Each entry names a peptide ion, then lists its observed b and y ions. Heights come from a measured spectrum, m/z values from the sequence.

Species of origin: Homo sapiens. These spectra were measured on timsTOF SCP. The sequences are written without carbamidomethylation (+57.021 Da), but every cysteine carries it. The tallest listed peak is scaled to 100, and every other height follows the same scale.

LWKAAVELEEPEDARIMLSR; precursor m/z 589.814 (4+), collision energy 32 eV
262.151		9 = y2
300.171		6 = b2
335.208		7 = b6²⁺
375.235		5 = y3
388.234		11 = y6²⁺
399.729		7 = b7²⁺
423.753		17 = y7²⁺
428.266		12 = b3
456.271		7 = b8²⁺
481.266		11 = y8²⁺
499.303		10 = b4
506.276		14 = y4
520.792		4 = b9²⁺
545.787		19 = y9²⁺
570.340		10 = b5
585.314		4 = b10²⁺
594.314		100 = y10²⁺
619.360		10 = y5
658.835		38 = y11²⁺
669.408		16 = b6
723.356		35 = y12²⁺
755.875		6 = b13²⁺
779.898		15 = y13²⁺
798.451		10 = b7
844.420		9 = y14²⁺
846.498		2 = y7
893.954		8 = y15²⁺
911.535		4 = b8
929.472		1 = y16²⁺
964.991		10 = y17²⁺
1040.578		8 = b9
1090.567		1 = y9
1091.564		5 = b19²⁺

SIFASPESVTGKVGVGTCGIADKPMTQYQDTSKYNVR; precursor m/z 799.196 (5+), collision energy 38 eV
201.123		37 = b2
340.198		50 = y5²⁺
348.192		88 = b3
388.230		74 = y3
419.229		59 = b4
434.238		51 = y7²⁺
491.751		56 = y8²⁺
506.261		39 = b5
551.294		100 = y4
603.314		34 = b6
637.312		29 = y10²⁺
679.389		48 = y5
701.341		24 = y11²⁺
732.356		14 = b7
751.865		8 = y12²⁺
766.421		22 = y6
865.912		39 = y14²⁺
867.468		42 = y7
918.457		34 = b9
929.959		48 = y15²⁺
982.495		20 = y8
987.473		29 = y16²⁺
1019.504		44 = b10
1022.991		39 = y17²⁺
1067.528		16 = b22²⁺
1076.526		14 = b11
1079.533		27 = y18²⁺
1110.554		24 = y9
1131.575		25 = b23²⁺
1188.060		15 = y20²⁺
1204.621		20 = b12
1273.617		12 = y10

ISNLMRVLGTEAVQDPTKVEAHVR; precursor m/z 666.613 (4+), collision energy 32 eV
315.166		33 = b3
358.200		59 = b6²⁺
411.246		58 = y3
419.748		63 = y7²⁺
470.272		74 = y8²⁺
482.283		57 = y4
518.799		100 = y9²⁺
559.291		43 = b5
640.341		59 = y11²⁺
689.875		70 = y12²⁺
710.394		31 = y6
715.392		44 = b6
725.394		47 = y13²⁺
789.915		35 = y14²⁺
814.460		32 = b7
868.950		48 = y16²⁺
1036.590		29 = y9
1151.617		37 = y10

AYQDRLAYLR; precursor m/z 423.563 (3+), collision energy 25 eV
288.203		37 = y2
396.248		60 = y6²⁺
451.266		41 = y3
453.761		21 = y7²⁺
517.791		80 = y8²⁺
522.303		64 = y4
599.322		100 = y9²⁺
635.388		48 = y5
747.378		6 = b6
818.416		29 = b7

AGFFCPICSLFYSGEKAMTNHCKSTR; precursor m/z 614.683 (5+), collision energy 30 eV
276.167		100 = y2
326.166		46 = y5²⁺
583.233		71 = b5
603.279		42 = y10²⁺
651.324		41 = y5
667.327		69 = y11²⁺
680.286		23 = b6
788.383		98 = y6
793.370		76 = b7
803.875		58 = y14²⁺
885.406		71 = y15²⁺
902.426		39 = y7
958.941		38 = y16²⁺
1134.514		41 = y9